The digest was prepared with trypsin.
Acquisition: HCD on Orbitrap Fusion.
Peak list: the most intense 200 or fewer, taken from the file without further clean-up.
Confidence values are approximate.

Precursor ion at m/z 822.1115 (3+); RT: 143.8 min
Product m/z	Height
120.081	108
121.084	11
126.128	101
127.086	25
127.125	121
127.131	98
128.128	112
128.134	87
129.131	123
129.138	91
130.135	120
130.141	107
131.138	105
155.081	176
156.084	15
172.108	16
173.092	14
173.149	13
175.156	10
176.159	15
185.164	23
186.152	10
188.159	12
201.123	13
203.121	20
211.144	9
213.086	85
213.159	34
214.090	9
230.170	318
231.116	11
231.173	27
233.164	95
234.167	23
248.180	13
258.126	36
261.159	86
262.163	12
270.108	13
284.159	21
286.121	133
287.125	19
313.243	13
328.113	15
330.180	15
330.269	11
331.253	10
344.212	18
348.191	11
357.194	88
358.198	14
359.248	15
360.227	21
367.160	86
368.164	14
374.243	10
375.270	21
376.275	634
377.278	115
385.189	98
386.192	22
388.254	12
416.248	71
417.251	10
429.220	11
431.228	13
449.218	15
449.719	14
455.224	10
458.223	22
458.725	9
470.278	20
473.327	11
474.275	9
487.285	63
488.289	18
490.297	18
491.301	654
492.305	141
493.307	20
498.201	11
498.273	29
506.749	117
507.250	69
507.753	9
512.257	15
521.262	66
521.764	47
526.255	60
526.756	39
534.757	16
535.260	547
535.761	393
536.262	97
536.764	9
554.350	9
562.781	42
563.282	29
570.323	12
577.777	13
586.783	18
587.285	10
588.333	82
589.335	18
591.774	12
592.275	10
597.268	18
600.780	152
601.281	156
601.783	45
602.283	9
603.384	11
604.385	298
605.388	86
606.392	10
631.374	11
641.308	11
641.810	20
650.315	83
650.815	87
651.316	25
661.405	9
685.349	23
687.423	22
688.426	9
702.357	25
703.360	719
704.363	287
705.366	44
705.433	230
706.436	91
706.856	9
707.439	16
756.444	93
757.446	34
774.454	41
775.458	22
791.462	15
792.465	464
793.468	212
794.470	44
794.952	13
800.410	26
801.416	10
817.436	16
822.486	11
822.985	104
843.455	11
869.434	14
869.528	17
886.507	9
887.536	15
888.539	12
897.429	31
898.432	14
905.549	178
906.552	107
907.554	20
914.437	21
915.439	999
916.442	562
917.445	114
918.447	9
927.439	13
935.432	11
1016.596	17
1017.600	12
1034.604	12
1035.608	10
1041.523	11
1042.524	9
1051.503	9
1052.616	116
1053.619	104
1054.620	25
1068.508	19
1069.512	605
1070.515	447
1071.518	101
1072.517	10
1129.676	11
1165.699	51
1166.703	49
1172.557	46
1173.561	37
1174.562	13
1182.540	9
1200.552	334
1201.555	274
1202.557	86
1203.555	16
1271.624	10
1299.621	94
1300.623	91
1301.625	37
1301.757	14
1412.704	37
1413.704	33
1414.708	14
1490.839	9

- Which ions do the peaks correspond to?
  * 376.275 = y1 +K[+229.1629]
* 491.301 = y2 +D
* 604.385 = y3 +I
* 705.433 = y4 +T
* 792.465 = y5 +S
* 905.549 = y6 +L
* 1052.616 = y7 +F
* 1165.699 = y8 +L
* 416.248 = b1 +[+229.1629]-W
* 487.285 = b2 +A
* 588.333 = b3 +T
* 703.360 = b4 +D
* 800.410 = b5 +P
* 915.439 = b6 +D
* 1069.512 = b8 +PG
* 1200.552 = b9 +M
* 1299.621 = b10 +V
* 1412.704 = b11 +L
* 359.248 = y1-NH3
* 474.275 = y2-NH3
* 687.423 = y4-H2O
* 344.212 = y4-H2O 2+
* 774.454 = y5-H2O
* 887.536 = y6-H2O
* 1034.604 = y7-H2O
* 570.323 = b3-H2O
* 685.349 = b4-H2O
* 897.429 = b6-H2O
* 1051.503 = b8-H2O
* 1182.540 = b9-H2O
* 388.254 = a1
* 1041.523 = a8
* 1172.557 = a9
* 1271.624 = a10
* 127.086 = internal PG-CO
* 155.081 = internal PG
* 173.092 = internal AT
* 185.164 = internal VL-CO
* 201.123 = internal LS
* 203.121 = internal MV-CO
* 213.086 = internal DP
* 213.159 = internal VL
* 231.116 = internal MV
* 233.164 = internal LF-CO
* 261.159 = internal LF
* 270.108 = internal DPG
* 286.121 = internal PGM
* 328.113 = internal DPD
* 330.180 = internal FLS-H2O
* 348.191 = internal FLS
* 360.227 = internal VLF
* 367.160 = internal PDPG
* 374.243 = internal LFL
* 385.189 = internal PGMV
* 498.201 = internal PDPGM
* 498.273 = internal PGMVL
* 597.268 = internal PDPGMV
* 120.081 = Imm-F
* 230.170 = cleaved tag
* 126.128 = reporter ion
* 127.125 = reporter ion
* 127.131 = reporter ion
* 128.128 = reporter ion
* 128.134 = reporter ion
* 129.131 = reporter ion
* 129.138 = reporter ion
* 130.135 = reporter ion
* 130.141 = reporter ion
* 131.138 = reporter ion
* 121.084 = Imm-F M+1
* 156.084 = internal PG M+1
* 214.090 = internal DP M+1
* 231.173 = cleaved tag M+1
* 234.167 = internal LF-CO M+1
* 262.163 = internal LF M+1
* 287.125 = internal PGM M+1
* 368.164 = internal PDPG M+1
* 377.278 = y1 M+1
* 386.192 = internal PGMV M+1
* 417.251 = b1 M+1
* 488.289 = b2 M+1
* 492.305 = y2 M+1
* 493.307 = y2 M+2
* 589.335 = b3 M+1
* 605.388 = y3 M+1
* 606.392 = y3 M+2
* 688.426 = y4-H2O M+1
* 704.363 = b4 M+1
* 705.366 = b4 M+2
* 706.436 = y4 M+1
* 707.439 = y4 M+2
* 775.458 = y5-H2O M+1
* 793.468 = y5 M+1
* 794.470 = y5 M+2
* 801.416 = b5 M+1
* 888.539 = y6-H2O M+1
* 898.432 = b6-H2O M+1
* 906.552 = y6 M+1
* 907.554 = y6 M+2
* 916.442 = b6 M+1
* 917.445 = b6 M+2
* 918.447 = b6 M+3
* 1035.608 = y7-H2O M+1
* 1042.524 = a8 M+1
* 1053.619 = y7 M+1
* 1054.620 = y7 M+2
* 1070.515 = b8 M+1
* 1071.518 = b8 M+2
* 1072.517 = b8 M+3
* 1166.703 = y8 M+1
* 1173.561 = a9 M+1
* 1174.562 = a9 M+2
* 1201.555 = b9 M+1
* 1202.557 = b9 M+2
* 1203.555 = b9 M+3
* 1300.623 = b10 M+1
* 1301.625 = b10 M+2
* 1413.704 = b11 M+1
* 1414.708 = b11 M+2

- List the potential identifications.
  [+229.1629]-WATDPDPGMVLFLSTIDK[+229.1629]
Estimated probability: 0.99